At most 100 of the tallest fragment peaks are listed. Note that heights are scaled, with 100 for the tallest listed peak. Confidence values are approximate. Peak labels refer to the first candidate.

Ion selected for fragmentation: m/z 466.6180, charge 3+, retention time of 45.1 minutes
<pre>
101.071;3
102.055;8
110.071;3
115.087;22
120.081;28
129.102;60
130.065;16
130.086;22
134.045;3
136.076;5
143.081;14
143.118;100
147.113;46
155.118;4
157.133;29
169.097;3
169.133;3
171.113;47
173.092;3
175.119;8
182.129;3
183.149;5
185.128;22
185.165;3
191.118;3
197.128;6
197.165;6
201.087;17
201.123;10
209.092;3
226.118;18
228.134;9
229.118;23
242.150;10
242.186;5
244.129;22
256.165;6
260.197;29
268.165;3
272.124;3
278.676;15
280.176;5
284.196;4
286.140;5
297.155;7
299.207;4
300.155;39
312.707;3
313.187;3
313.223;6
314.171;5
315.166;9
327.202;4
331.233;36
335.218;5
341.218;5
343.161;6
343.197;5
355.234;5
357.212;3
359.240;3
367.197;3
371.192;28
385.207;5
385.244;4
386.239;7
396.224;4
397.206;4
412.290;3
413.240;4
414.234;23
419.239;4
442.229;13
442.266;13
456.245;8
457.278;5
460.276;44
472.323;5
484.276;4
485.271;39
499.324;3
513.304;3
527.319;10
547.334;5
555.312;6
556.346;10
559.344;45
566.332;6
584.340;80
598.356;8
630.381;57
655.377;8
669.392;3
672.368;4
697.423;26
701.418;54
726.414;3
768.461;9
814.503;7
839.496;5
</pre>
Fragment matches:
y1 +K: 147.113
y2 +L: 260.197
y3 +A: 331.233
y4 +E: 460.276
y5 +V: 559.344
y5(2+): 280.176
y6 +A: 630.381
y7 +A: 701.418
y8 +I: 814.503
b2 +GI: 171.113
b3 +D: 286.140
b4 +K: 414.234
b5 +A: 485.271
b6 +V: 584.340
b7 +I: 697.423
b8 +A: 768.461
b9 +A: 839.496
y1-H2O: 129.102
y1-NH3: 130.086
y2-H2O: 242.186
y3-H2O: 313.223
y4-H2O: 442.266
b4-H2O: 396.224
b4-NH3: 397.206
b6-H2O: 566.332
a2: 143.118
a4: 386.239
a5: 457.278
a6: 556.346
internal-AA-CO: 115.087
internal-AA: 143.081
internal-IA-CO: 157.133
internal-EA-CO: 173.092
internal-IA: 185.128
internal-EA: 201.087
internal-ID-CO: 201.123
internal-ID: 229.118
internal-AAV: 242.150
internal-DK: 244.129
internal-IAA: 256.165
internal-AVI: 284.196
internal-KAV: 299.207
internal-AVE: 300.155
internal-EAL: 314.171
internal-DKA: 315.166
internal-AVIA: 355.234
internal-IDK: 357.212
internal-AAVE: 371.192
internal-KAVI: 412.290
internal-VEAL: 413.240
imm E: 102.055
Suggested sequence: GIDKAVIAAVEALK - very strong, 99%
Mods: none
Chemical formula: C63H112N16O19
Precursor mass error: +2.3 ppm
Bond coverage: 12 of 13
Protein: Chaperonin GroEL (groL1, B6ENX0)
Protein positions: 119-132
Organism: Aliivibrio salmonicida

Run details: Origin (species): Aliivibrio salmonicida LFI1238. Sample conditions: strain: LFI1238; medium: minimal medium with 1% beta-chitin as sole carbon source; time: mid-exponential phase. The digestion used trypsin. MS instrument: Q Exactive | fragmentation: HCD.